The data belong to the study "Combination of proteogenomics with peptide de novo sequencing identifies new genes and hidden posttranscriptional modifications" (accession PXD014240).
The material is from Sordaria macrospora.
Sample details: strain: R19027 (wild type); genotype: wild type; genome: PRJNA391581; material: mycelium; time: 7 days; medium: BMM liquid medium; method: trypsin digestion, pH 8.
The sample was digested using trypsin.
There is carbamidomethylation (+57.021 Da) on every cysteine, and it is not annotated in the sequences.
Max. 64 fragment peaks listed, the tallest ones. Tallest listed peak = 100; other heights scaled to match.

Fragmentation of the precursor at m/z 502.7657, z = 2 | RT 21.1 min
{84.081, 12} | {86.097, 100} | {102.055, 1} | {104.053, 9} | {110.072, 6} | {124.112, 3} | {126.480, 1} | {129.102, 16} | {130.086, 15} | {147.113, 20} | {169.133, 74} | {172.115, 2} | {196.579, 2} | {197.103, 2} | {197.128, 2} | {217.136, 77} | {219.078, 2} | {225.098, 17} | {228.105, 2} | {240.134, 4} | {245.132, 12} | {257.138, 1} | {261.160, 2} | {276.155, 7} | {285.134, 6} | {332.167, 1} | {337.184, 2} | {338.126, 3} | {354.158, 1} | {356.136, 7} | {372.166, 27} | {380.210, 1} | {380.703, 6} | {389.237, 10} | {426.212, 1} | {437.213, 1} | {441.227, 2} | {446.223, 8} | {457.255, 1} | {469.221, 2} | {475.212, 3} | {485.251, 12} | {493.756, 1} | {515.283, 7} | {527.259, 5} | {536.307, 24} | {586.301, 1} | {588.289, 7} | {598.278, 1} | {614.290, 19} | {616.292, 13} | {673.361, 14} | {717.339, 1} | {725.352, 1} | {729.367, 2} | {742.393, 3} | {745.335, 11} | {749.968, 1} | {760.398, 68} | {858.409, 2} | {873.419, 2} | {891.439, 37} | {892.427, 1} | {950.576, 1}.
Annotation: y1 at 147.113, y2 at 276.155, y3 at 389.237, y4 at 536.307, y5 at 673.361, y5(2+) at 337.184, y6 at 760.398, y6(2+) at 380.703, y7 at 891.439, y7(2+) at 446.223, b2 at 245.132, b3 at 332.167, b4 at 469.221, b5 at 616.292, b6 at 729.367, b7 at 858.409, y1-H2O at 129.102, y1-NH3 at 130.086, y6-H2O at 742.393, y7-H2O at 873.419, y7-H2O(2+) at 437.213, b5-H2O at 598.278, a2 at 217.136, a4 at 441.227, precursor-H2O(2+) at 493.756, internal SH-CO at 197.103, internal MS at 219.078, internal SH at 225.098, internal HF-CO at 257.138, internal FL at 261.160, internal HF at 285.134, internal MSH-H2O at 338.126, internal SHF-H2O at 354.158, internal MSH at 356.136, internal SHF at 372.166, internal SHFL at 485.251, internal HFLE at 527.259, immonium K-NH3 at 84.081, immonium L/I at 86.097, immonium E at 102.055, immonium M at 104.053, immonium H at 110.072
Peptide call: IMSHFLEK, 0.99
Mods: none; Elemental formula: C46H73N11O12S; Error: +0.8 ppm; Bond coverage: 7 of 7; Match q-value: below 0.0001; Measured neutral mass: 1003.517 Da; Order not shown by the fragments: none